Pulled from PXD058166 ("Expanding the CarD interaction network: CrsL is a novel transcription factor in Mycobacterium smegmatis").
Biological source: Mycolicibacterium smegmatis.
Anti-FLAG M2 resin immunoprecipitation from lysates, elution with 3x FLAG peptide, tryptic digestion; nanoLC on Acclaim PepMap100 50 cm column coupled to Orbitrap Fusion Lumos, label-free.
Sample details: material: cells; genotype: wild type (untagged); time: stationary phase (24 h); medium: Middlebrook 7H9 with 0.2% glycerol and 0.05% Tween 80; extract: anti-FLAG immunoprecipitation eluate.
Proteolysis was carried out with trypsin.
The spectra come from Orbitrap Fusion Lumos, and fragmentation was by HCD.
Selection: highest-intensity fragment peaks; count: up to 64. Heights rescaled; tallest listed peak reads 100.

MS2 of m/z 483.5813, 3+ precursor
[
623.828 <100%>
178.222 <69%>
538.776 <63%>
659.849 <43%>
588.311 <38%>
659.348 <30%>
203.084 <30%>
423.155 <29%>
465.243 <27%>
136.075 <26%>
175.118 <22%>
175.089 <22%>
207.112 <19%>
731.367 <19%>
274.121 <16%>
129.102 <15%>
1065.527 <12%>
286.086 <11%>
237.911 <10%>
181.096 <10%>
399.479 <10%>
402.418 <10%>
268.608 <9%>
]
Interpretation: MAAVFTAPERAER
Certainty: 0.99
Formula: C62H101N19O19S; Monoisotopic mass: 1447.7242 Da; Precursor mass error: -1.5 ppm; Intensity explained: 61%; Bond coverage: 6 of 12; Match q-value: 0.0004; Taxon: Mycolicibacterium smegmatis; Measured neutral mass: 1447.722 Da
Fragment annotation: 623.828 y11++, 538.776 y9++, 659.849 y12++ M+1, 588.311 y10++, 659.348 y12++, 203.084 b2, 465.243 y8++, 175.118 y1, 175.089 a2, 274.121 b3